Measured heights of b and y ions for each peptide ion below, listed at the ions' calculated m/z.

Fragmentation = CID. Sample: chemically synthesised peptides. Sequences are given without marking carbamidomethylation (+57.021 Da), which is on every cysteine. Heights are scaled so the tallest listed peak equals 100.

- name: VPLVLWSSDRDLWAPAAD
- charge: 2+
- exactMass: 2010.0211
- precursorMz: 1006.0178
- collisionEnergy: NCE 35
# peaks
{310.213, 2} [b3]
{373.172, 52} [y4]
{409.281, 1} [b4]
{444.209, 38} [y5]
{522.365, 3} [b5]
{565.267, 1} [y10(2+)]
{577.322, 1} [b10(2+)]
{630.288, 8} [y6]
{634.835, 1} [b11(2+)]
{652.299, 1} [y12(2+)]
{691.377, 1} [b12(2+)]
{708.444, 4} [b6]
{743.372, 2} [y7]
{745.339, 2} [y13(2+)]
{784.417, 7} [b13(2+)]
{795.476, 2} [b7]
{819.936, 9} [b14(2+)]
{851.415, 1} [y15(2+)]
{858.399, 1} [y8]
{868.462, 11} [b15(2+)]
{882.508, 2} [b8]
{903.981, 25} [b16(2+)]
{907.957, 2} [y16(2+)]
{939.499, 41} [b17(2+)]
{956.484, 2} [y17(2+)]
{997.535, 2} [b9]
{1014.500, 3} [y9]
{1129.527, 3} [y10]
{1153.636, 3} [b10]
{1216.559, 6} [y11]
{1268.663, 4} [b11]
{1303.591, 10} [y12]
{1381.747, 24} [b12]
{1489.671, 6} [y13]
{1567.827, 64} [b13]
{1602.755, 4} [y14]
{1638.864, 100} [b14]
{1701.823, 1} [y15]
{1735.917, 1} [b15]
{1806.954, 1} [b16]
{1814.907, 1} [y16]

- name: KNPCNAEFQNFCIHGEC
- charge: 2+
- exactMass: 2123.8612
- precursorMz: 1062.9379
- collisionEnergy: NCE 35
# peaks
{308.091, 2} [y2]
{340.198, 1} [b3]
{365.113, 8} [y3]
{481.213, 2} [b8(2+)]
{500.229, 5} [b4]
{502.171, 100} [y4]
{545.243, 1} [b9(2+)]
{602.264, 2} [b10(2+)]
{614.271, 11} [b5]
{615.255, 34} [y5]
{656.266, 4} [y10(2+)]
{685.309, 17} [b6]
{756.306, 8} [y12(2+)]
{775.286, 70} [y6]
{812.356, 7} [b13(2+)]
{813.327, 9} [y13(2+)]
{814.351, 44} [b7]
{893.343, 11} [y14(2+)]
{922.355, 45} [y7]
{961.420, 43} [b8]
{973.917, 28} [b16(2+)]
{1036.397, 74} [y8]
{1089.478, 21} [b9]
{1164.456, 27} [y9]
{1203.521, 20} [b10]
{1311.525, 59} [y10]
{1350.590, 23} [b11]
{1440.567, 22} [y11]
{1510.620, 13} [b12]
{1511.604, 38} [y12]
{1623.704, 29} [b13]
{1625.647, 81} [y13]
{1760.763, 3} [b14]
{1785.678, 2} [y14]
{1817.785, 1} [b15]
{1882.731, 11} [y15]
{1996.773, 1} [y16]

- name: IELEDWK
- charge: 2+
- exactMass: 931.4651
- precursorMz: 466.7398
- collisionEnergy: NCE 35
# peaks
{147.113, 1} [y1]
{243.134, 37} [b2]
{289.134, 1} [y4(2+)]
{333.192, 8} [y2]
{345.676, 1} [y5(2+)]
{356.218, 4} [b3]
{410.198, 3} [y6(2+)]
{448.219, 22} [y3]
{485.261, 2} [b4]
{577.262, 12} [y4]
{600.288, 5} [b5]
{690.346, 100} [y5]
{786.367, 2} [b6]
{819.388, 11} [y6]

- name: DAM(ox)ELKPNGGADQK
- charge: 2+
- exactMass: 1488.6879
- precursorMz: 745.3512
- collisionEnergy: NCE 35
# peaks
{275.171, 22} [y2]
{334.107, 7} [b3]
{345.164, 1} [y7(2+)]
{390.198, 8} [y3]
{401.194, 1} [b7(2+)]
{457.738, 1} [y9(2+)]
{458.216, 1} [b8(2+)]
{461.235, 3} [y4]
{463.149, 21} [b4]
{514.280, 3} [y10(2+)]
{515.237, 1} [b10(2+)]
{518.257, 3} [y5]
{550.756, 1} [b11(2+)]
{575.278, 8} [y6]
{576.233, 29} [b5]
{578.801, 2} [y11(2+)]
{608.269, 1} [b12(2+)]
{652.319, 9} [y12(2+)]
{672.298, 2} [b13(2+)]
{687.838, 42} [y13(2+)]
{689.321, 6} [y7]
{786.374, 100} [y8]
{801.381, 2} [b7]
{914.469, 34} [y9]
{915.424, 17} [b8]
{972.445, 1} [b9]
{1027.553, 15} [y10]
{1029.467, 2} [b10]
{1100.504, 5} [b11]
{1156.596, 7} [y11]
{1215.531, 69} [b12]
{1303.631, 1} [y12]
{1343.590, 6} [b13]

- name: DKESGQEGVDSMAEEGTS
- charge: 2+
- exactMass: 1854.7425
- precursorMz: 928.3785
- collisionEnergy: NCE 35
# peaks
{373.172, 3} [b3]
{393.162, 6} [y4]
{460.204, 4} [b4]
{517.225, 2} [b5]
{522.204, 6} [y5]
{523.225, 4} [b10(2+)]
{593.241, 10} [y6]
{632.262, 1} [b12(2+)]
{645.284, 11} [b6]
{724.282, 7} [y7]
{732.301, 4} [b14(2+)]
{774.326, 22} [b7]
{796.823, 20} [b15(2+)]
{811.314, 22} [y8]
{825.333, 22} [b16(2+)]
{831.348, 7} [b8]
{870.865, 28} [y17(2+)]
{875.857, 100} [b17(2+)]
{930.416, 2} [b9]
{1025.409, 3} [y10]
{1045.443, 19} [b10]
{1082.431, 12} [y11]
{1132.475, 10} [b11]
{1211.473, 11} [y12]
{1263.516, 23} [b12]
{1334.553, 18} [b13]
{1339.532, 2} [y13]
{1396.553, 4} [y14]
{1463.595, 19} [b14]
{1483.585, 2} [y15]
{1592.638, 6} [b15]
{1612.628, 2} [y16]
{1649.660, 2} [b16]

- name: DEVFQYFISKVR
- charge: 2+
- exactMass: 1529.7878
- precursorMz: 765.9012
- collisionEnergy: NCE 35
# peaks
{245.077, 25} [b2]
{274.187, 6} [y2]
{344.145, 25} [b3]
{375.237, 4} [y6(2+)]
{402.282, 9} [y3]
{456.769, 3} [y7(2+)]
{489.314, 44} [y4]
{491.214, 8} [b4]
{520.798, 8} [y8(2+)]
{594.332, 70} [y9(2+)]
{602.398, 35} [y5]
{619.272, 5} [b5]
{629.311, 1} [b10(2+)]
{643.866, 66} [y10(2+)]
{708.388, 52} [y11(2+)]
{749.467, 64} [y6]
{782.336, 7} [b6]
{912.530, 100} [y7]
{929.404, 8} [b7]
{1040.589, 61} [y8]
{1042.488, 9} [b8]
{1129.520, 3} [b9]
{1187.657, 44} [y9]
{1257.615, 1} [b10]
{1286.726, 4} [y10]
{1356.683, 7} [b11]

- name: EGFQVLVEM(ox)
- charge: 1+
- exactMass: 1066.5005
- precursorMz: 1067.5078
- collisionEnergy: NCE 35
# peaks
{334.140, 1} [b3]
{394.164, 2} [y3]
{462.198, 5} [b4]
{507.248, 16} [y4]
{561.267, 14} [b5]
{606.317, 9} [y5]
{674.351, 51} [b6]
{734.375, 6} [y6]
{773.419, 100} [b7]
{881.444, 4} [y7]
{902.462, 74} [b8]
{938.465, 1} [y8]

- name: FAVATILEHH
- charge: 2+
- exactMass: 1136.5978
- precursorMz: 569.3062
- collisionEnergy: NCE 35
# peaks
{219.113, 43} [b2]
{293.136, 6} [y2]
{318.181, 30} [b3]
{324.677, 2} [y5(2+)]
{375.201, 7} [y6(2+)]
{389.218, 14} [b4]
{410.719, 8} [y7(2+)]
{422.178, 23} [y3]
{460.253, 86} [y8(2+)]
{490.266, 9} [b5]
{491.771, 7} [b9(2+)]
{495.772, 17} [y9(2+)]
{535.262, 70} [y4]
{603.350, 11} [b6]
{648.346, 44} [y5]
{716.434, 6} [b7]
{749.394, 87} [y6]
{820.431, 100} [y7]
{845.477, 3} [b8]
{919.500, 34} [y8]
{982.536, 27} [b9]
{990.537, 2} [y9]

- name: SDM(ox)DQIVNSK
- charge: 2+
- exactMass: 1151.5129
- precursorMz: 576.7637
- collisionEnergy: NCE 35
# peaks
{203.066, 2} [b2]
{234.145, 24} [y2]
{344.703, 1} [y6(2+)]
{348.188, 100} [y3]
{350.102, 8} [b3]
{402.217, 1} [y7(2+)]
{447.256, 97} [y4]
{465.129, 16} [b4]
{475.734, 73} [y8(2+)]
{533.248, 8} [y9(2+)]
{560.340, 47} [y5]
{593.187, 16} [b5]
{688.399, 35} [y6]
{706.271, 47} [b6]
{803.426, 34} [y7]
{805.340, 61} [b7]
{919.383, 22} [b8]
{950.461, 10} [y8]
{1006.415, 6} [b9]

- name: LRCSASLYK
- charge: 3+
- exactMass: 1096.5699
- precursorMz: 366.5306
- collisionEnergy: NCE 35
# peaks
{147.113, 9} [y1]
{212.134, 3} [y3(2+)]
{255.650, 22} [y4(2+)]
{259.131, 8} [b4(2+)]
{270.192, 4} [b2]
{291.168, 2} [y5(2+)]
{294.650, 84} [b5(2+)]
{310.176, 20} [y2]
{334.684, 3} [y6(2+)]
{338.166, 54} [b6(2+)]
{394.708, 27} [b7(2+)]
{414.700, 4} [y7(2+)]
{423.260, 17} [y3]
{430.223, 5} [b3]
{476.239, 31} [b8(2+)]
{492.750, 15} [y8(2+)]
{510.292, 100} [y4]
{517.255, 13} [b4]
{581.329, 5} [y5]
{588.292, 13} [b5]
{675.324, 3} [b6]
{788.408, 1} [b7]